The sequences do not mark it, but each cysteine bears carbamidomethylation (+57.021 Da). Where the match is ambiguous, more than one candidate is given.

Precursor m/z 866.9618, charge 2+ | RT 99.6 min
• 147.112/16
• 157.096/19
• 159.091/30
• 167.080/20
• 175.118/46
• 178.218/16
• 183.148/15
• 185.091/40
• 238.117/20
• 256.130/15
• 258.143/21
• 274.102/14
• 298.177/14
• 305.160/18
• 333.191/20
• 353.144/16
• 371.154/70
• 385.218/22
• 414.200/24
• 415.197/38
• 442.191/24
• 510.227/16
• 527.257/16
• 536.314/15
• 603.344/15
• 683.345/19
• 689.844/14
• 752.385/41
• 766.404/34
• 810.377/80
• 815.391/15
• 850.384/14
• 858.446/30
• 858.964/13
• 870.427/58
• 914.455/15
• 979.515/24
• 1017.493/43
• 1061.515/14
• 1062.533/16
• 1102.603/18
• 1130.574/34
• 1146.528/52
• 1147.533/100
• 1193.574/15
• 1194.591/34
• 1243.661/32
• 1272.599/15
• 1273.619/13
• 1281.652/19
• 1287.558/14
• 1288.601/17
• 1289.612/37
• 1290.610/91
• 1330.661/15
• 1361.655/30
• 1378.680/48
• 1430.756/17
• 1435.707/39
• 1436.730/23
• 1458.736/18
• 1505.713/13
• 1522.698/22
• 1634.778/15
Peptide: RLDQELDFILSQQK [almost certain]
Molecular formula: C76H125N21O25 | Precursor error: -3.7 ppm | Bond coverage: 7 of 13 | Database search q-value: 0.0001 | Protein's organism: Homo sapiens | Precursor neutral mass: 1731.909 Da
What each peak is:
| m/z | ion |
|---|---|
| 147.112 | y1 |
| 258.143 | y2-NH3 |
| 385.218 | b3 |
| 603.344 | y5 |
| 858.446 | prec-NH3^2+ |
| 870.427 | b7 |
| 1017.493 | b8 |
| 1130.574 | b9 |
| 1243.661 | b10 |
| 1430.756 | a12 |
| 1458.736 | b12 |

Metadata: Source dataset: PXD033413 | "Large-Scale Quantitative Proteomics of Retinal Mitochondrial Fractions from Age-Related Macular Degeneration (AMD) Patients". Biological source: Homo sapiens. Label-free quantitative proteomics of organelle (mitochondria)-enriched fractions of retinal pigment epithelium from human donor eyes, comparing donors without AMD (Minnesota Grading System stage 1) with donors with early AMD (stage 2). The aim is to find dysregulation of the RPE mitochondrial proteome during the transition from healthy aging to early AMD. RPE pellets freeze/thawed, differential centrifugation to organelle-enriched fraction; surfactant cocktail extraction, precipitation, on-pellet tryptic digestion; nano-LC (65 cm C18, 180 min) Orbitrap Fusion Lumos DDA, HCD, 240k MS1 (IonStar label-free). Sample details: material: retinal pigment epithelium, organelle-enriched fraction; clinical group: no AMD (Minnesota Grading System stage 1). The proteins were cleaved with trypsin. Instrument | Orbitrap Fusion Lumos.